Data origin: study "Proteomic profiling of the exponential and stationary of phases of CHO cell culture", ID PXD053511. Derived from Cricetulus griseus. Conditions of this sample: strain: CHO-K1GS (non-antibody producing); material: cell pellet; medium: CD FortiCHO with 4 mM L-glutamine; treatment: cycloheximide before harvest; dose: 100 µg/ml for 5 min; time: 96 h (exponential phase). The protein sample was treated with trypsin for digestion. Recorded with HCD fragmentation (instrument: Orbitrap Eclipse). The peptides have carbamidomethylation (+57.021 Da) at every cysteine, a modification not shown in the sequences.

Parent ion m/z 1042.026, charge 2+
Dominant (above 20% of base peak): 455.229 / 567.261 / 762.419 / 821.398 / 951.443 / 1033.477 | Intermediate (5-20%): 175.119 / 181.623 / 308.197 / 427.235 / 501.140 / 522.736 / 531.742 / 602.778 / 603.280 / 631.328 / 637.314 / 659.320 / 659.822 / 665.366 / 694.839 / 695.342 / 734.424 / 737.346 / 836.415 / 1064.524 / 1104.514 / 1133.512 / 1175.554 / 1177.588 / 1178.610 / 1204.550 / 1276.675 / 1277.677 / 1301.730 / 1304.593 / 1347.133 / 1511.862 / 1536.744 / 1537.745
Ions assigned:
- 501.140: b4
- 1301.730: y12
- 1511.862: y14
Proposed peptide: [Gln->pyro-Glu]-QCNDAPISVLQEDIIGSLK (possible, 60%); something else (possible, 40%)
Observed mass: 2082.037 Da